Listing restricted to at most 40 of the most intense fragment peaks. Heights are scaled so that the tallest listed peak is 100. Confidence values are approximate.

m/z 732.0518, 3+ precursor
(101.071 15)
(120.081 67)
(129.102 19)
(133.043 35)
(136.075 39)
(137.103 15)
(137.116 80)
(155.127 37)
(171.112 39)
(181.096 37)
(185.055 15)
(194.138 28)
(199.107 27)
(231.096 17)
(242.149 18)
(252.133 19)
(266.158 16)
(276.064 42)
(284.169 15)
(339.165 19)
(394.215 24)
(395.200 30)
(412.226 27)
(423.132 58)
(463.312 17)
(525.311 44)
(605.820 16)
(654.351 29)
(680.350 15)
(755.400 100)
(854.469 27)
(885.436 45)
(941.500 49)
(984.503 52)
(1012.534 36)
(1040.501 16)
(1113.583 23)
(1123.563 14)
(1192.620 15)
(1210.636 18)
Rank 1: GK[+8.0142]LGVC[+57.0215]FDVPTASVTEIQEK[+8.0142] [almost certain]
Modified residues: a heavy SILAC label on K2, carbamidomethylation on C6 and a heavy SILAC label on K20 | Chemical formula: C83[13C]12H156N20[15N]4O32S | Mass error: +0.6 ppm | Cleavages seen: 14 of 19 | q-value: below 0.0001 | From protein: Nucleolar RNA helicase 2 (DDX21, Q9NR30) | Position in protein: 677-696 | Residues the ladder does not order: G1-K2, L3-V5, C6-D8
Matched peaks: 155.13: y1; 284.17: y2; 412.23: y3; 525.31: y4; 654.35: y5; 755.40: y6; 854.47: y7; 941.50: y8; 1012.53: y9; 1113.58: y10; 1210.64: y11; 605.82: y11 2+; 194.14: b2; 463.31: b5; 885.44: b8; 984.50: b9; 137.12: y1-H2O; 266.16: y2-H2O; 394.22: y3-H2O; 395.20: y3-NH3; 1192.62: y11-H2O; 171.11: internal-LG; 181.10: internal-PT-H2O; 199.11: internal-PT; 231.10: internal-TE; 242.15: internal-IQ; 423.13: internal-C[+57.0215]FD; 101.07: imm. Q; 120.08: imm. F; 133.04: imm. C(cam)

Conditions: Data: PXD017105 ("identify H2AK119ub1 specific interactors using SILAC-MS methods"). The sample was taken from Homo sapiens. The study seeks nuclear proteins that bind specifically to nucleosomes carrying H2A lysine 119 monoubiquitination. Immobilised unmodified H2A or H2AK119ub1 mononucleosomes were incubated with SILAC light or heavy 293T nuclear extracts, and the pull-downs were combined and analysed in forward and label-swapped reverse experiments, each in duplicate. SILAC-labelled 293T nuclear extract; pull-down with biotinylated H2A or H2AK119ub1 mononucleosomes on streptavidin beads; light and heavy eluates combined, in-gel digested; nano-LC-MS/MS on Easy nLC 1000 with Q Exactive. Digested with trypsin. The spectra come from Q Exactive, and fragmentation was by HCD.